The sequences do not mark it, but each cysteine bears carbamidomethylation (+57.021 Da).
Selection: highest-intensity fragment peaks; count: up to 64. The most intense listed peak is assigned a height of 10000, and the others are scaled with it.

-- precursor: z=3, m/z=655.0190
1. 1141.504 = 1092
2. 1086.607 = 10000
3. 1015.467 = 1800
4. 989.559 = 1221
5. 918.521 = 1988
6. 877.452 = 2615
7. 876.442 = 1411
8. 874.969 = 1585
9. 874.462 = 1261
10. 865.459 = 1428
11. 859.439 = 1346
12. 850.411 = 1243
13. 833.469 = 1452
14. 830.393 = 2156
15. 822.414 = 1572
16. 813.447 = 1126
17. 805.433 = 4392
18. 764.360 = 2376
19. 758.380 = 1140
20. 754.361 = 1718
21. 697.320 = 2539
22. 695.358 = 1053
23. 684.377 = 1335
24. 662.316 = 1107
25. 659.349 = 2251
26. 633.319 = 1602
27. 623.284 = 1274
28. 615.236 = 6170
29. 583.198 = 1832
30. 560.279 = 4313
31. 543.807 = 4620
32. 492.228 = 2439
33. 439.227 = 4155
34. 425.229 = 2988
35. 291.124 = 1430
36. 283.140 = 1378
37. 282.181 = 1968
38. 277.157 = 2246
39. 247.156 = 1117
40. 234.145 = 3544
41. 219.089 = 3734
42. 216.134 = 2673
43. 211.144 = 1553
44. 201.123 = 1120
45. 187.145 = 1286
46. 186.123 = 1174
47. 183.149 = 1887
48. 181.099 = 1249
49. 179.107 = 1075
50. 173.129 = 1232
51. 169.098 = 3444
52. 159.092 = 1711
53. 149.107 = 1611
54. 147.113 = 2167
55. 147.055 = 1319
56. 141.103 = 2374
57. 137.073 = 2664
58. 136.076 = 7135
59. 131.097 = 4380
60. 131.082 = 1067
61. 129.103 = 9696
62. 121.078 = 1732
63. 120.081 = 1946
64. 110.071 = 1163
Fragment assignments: no ion series assigned
Matches: unknown

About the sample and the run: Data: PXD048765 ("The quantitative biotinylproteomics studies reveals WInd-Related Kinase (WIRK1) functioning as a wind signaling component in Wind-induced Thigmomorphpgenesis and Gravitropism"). Sample: Arabidopsis thaliana. The sample: material: aerial parts; treatment: wind 4 m/s for 5 min; genotype: MKK2-TurboID transgenic. MS instrument: Orbitrap Fusion Lumos.